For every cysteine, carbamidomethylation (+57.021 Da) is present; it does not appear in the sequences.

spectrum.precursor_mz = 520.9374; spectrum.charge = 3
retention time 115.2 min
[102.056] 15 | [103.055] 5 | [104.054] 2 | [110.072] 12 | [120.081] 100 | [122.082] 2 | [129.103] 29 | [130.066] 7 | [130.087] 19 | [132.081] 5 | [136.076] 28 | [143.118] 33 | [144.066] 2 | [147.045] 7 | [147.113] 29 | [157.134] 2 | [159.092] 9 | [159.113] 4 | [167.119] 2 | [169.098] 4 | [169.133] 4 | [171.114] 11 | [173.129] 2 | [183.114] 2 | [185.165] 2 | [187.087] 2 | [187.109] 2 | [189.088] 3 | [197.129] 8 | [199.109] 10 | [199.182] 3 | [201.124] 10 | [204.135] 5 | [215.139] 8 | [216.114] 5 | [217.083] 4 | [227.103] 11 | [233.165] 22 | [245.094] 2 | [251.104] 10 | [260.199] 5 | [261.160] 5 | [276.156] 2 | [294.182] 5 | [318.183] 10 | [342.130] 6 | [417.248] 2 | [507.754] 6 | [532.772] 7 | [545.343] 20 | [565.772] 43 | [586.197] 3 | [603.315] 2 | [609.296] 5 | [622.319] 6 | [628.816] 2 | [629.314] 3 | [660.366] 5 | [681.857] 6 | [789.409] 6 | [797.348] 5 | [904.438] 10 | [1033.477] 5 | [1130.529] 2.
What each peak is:
147.113 → y1 +K
276.156 → y2 +E
545.343 → y4 +LR
660.366 → y5 +N(deam)
789.409 → y6 +E
904.438 → y7 +D
1033.477 → y8 +E
1130.529 → y9 +P
565.772 → y9²⁺
622.319 → y10²⁺ +L
171.114 → b2 +GL
318.183 → b3 +F
129.103 → y1-H2O
130.087 → y1-NH3
130.066 → y2-NH3²⁺
143.118 → a2
199.109 → int PE-CO
227.103 → int PE
233.165 → int LF-CO
261.160 → int LF
342.130 → int PED
586.197 → int PEDEN(deam)
102.056 → imm E
120.081 → imm F
Matches:
1) GLFLPEDEN(deam)LREK, probability 99%
Elemental formula: C69H109N17O24
Calculated mass: 1559.7831 Da
Error: +4.6 ppm
Intensity explained: 66%
Neutral mass: 1559.790 Da

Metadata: The analysed material came from Homo sapiens. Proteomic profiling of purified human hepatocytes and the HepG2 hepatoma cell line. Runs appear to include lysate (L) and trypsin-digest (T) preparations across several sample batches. The sample: method: Q Exactive, LC-MS/MS. Enzyme: trypsin. Precursors were fragmented using HCD.